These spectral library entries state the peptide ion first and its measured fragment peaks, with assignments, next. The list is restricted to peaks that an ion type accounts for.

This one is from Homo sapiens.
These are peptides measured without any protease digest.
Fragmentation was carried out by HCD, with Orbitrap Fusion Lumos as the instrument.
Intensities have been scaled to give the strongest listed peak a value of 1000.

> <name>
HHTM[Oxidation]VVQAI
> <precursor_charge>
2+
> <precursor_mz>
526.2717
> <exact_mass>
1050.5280
ProductMz  Abund      assignment
110.071    169        imm(H)
132.102    449        y1
203.139    502        y2
228.135    141        internal-VQ
262.108    153        b4++
275.125    228        b2
299.170    77         internal-VQA
311.642    632        b5++
313.187    202        y3-H2O
314.171    101        y3-NH3
361.176    464        b6++
425.205    515        b7++
460.724    314        b8++
523.207    356        b4
594.283    122        a5
622.277    1000       b5
657.352    119        b6-CH4SO
693.348    139        a6
721.345    878        b6
785.406    179        b7-CH4SO
849.404    515        b7
856.441    100        b8-CH4SO
920.444    246        b8
Estimated confidence: almost certain

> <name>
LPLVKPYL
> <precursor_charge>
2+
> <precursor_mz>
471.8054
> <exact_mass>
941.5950
ProductMz  Abund      assignment
132.102    51         y1
136.076    27         imm(Y)
183.149    330        a2
185.165    14         internal-LV-CO
211.144    273        b2
213.160    14         internal-LV
228.171    45         internal-VK
233.129    20         internal-PY-CO
261.124    67         internal-PY
295.166    30         y2
310.213    101        internal-PLV
324.229    20         b3
341.255    25         internal-LVK
389.219    15         internal-KPY
392.218    364        y3
395.301    11         a4
406.257    17         b7++
415.263    1000       y7++
423.297    22         b4
438.308    83         internal-PLVK
502.303    13         y4-H2O
520.313    160        y4
535.362    14         internal-PLVKP
619.382    331        y5
698.424    51         internal-PLVKPY
732.466    267        y6
829.519    166        y7
Estimated confidence: almost certain

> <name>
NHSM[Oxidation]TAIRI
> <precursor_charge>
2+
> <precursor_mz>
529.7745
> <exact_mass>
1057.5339
ProductMz  Abund      assignment
110.071    142        imm(H)
132.102    99         y1
207.088    63         internal-HS-H2O
224.114    151        a2
225.098    70         internal-HS
235.083    571        b2-NH3
252.109    1000       b2
288.203    93         y2
321.130    77         b3-H2O
339.142    121        b3
440.755    198        y8-CH4SO++
455.714    80         b8-NH3++
463.749    186        y8-H2O++
464.224    222        b8++
472.324    104        y4
472.752    420        y8++
497.775    552        precursor-CH4SO++
520.769    279        precursor-H2O++
521.262    780        precursor-NH3++
523.228    134        b5-CH4SO
573.373    155        y5
656.409    213        y6-CH4SO
720.406    213        y6
743.442    834        y7-CH4SO
789.429    79         y7-H2O
807.440    998        y7
Estimated confidence: almost certain

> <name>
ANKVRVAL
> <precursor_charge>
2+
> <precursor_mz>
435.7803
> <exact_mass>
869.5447
ProductMz  Abund      assignment
132.102    158        y1
169.061    147        b2-NH3
186.088    121        b2
203.139    102        y2
285.179    65         b5++
297.156    56         b3-NH3
334.727    70         y6-NH3++
343.240    296        y6++
370.232    85         b7++
391.748    135        y7-NH3++
400.260    207        y7++
413.251    56         b4
427.266    302        precursor-NH3++
458.309    337        y4
552.325    60         b5-NH3
557.378    1000       y5
569.352    61         b5
651.395    62         b6-NH3
685.473    786        y6
722.433    53         b7-NH3
739.457    80         b7
799.517    99         y7
Estimated confidence: almost certain

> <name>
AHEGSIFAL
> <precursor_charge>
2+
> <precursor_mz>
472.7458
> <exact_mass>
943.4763
ProductMz  Abund      assignment
110.071    83         imm(H)
114.091    74         y1-H2O
120.081    951        imm(F)
132.102    843        y1
185.129    45         y2-H2O
191.118    116        internal-FA-CO
203.139    700        y2
209.103    263        b2
219.113    100        internal-FA
267.109    46         internal-HE
338.146    163        b3
395.168    79         b4
454.205    43         a5
464.189    279        b5-H2O
482.199    247        b5
567.289    236        a6
577.273    763        b6-H2O
595.284    811        b6
714.357    234        a7
724.343    196        b7-H2O
742.352    1000       b7
785.395    117        a8
795.378    132        b8-H2O
813.388    386        b8
Estimated confidence: almost certain